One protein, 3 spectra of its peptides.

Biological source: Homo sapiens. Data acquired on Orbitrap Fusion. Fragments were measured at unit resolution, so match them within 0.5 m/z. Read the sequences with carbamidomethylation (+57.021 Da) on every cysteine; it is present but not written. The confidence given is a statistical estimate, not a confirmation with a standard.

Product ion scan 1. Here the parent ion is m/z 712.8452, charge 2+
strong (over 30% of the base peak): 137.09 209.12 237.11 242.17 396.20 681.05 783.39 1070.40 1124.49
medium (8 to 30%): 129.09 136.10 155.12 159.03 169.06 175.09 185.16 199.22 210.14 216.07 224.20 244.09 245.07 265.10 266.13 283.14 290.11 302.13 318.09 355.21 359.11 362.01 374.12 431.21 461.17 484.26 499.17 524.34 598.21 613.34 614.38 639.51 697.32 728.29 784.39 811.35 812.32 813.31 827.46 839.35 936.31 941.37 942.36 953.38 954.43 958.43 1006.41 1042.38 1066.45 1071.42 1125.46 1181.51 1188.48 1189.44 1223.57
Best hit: HVM[Oxidation]DVVDEELSK[Label:13C(6)15N(2)] (99%)
Fragment annotation: y1-18 (137.09); y1 (155.12); a2 (209.12); b2 (237.11); y2 (242.17); y3 (355.21); y4 (484.26); b4 (499.17); b5 (598.21); y5 (613.34); b6 (697.32); y6 (728.29); b7 (812.32); b7 isotope (813.31); y7 (827.46); b8 (941.37); b8 isotope (942.36); a9 (1042.38); b9 (1070.40); b9 isotope (1071.42); y10 (1188.48); y10 isotope (1189.44)

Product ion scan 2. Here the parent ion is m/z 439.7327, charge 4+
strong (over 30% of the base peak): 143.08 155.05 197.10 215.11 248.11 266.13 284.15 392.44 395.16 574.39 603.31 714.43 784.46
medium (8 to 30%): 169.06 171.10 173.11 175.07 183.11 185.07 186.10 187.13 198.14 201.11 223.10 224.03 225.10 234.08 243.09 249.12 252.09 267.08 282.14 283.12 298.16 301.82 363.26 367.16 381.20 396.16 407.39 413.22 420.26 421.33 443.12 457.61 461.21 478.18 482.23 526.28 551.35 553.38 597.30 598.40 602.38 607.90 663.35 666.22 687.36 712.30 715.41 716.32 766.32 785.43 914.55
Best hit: ELGLEK[Label:13C(6)15N(2)]DDK[Label:13C(6)15N(2)]DAIEEK[Label:13C(6)15N(2)] (99%)
Fragment annotation: y1 (155.05); a2 (215.11); b2-18 (225.10); b2 (243.09); y2-18 (266.13); b3-18 (282.14); y2 (284.15); b4-18 or y3-18 (395.16); y3 or b4 (413.22); y8^2 (482.23); y4 (526.28); y5 (597.30); y10^2 (607.90); b12-18^2 or y11-18^2 (663.35); y6 (712.30)

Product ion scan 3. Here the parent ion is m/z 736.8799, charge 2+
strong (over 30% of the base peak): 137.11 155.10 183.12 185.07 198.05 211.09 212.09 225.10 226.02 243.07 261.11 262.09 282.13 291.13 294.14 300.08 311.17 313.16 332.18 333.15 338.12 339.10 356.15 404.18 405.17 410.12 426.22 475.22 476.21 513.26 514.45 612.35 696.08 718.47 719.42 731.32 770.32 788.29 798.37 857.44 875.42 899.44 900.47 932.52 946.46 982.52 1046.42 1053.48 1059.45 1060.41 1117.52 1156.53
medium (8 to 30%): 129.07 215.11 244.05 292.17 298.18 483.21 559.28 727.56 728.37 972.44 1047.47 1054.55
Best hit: QNLAM[Oxidation]TGEVSLTGK[Label:13C(6)15N(2)] (99%)
Fragment annotation: y1-18 (137.11); y1 (155.10); y2 (212.09); a2 (215.11); b2-17 (226.02); b2 (243.07); y3 (313.16); b3-18 (338.12); b3-17 (339.10); b3 (356.15); b4-17 (410.12); y4 (426.22); y5 (513.26); y11^2 (559.28); y6 (612.35); precursor-18^2 (727.56); y8 (798.37); y9 (899.44); y9 isotope (900.47); y10 (1046.42); b10 (1047.47); y11 (1117.52)

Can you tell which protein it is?
Lon protease homolog, mitochondrial (LONP1, P36776).

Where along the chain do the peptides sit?
ELGLEKDDKDAIEEK (406-420), HVMDVVDEELSK (433-444), QNLAMTGEVSLTGK (875-888).

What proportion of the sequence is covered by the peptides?
4% (41 of 959 residues).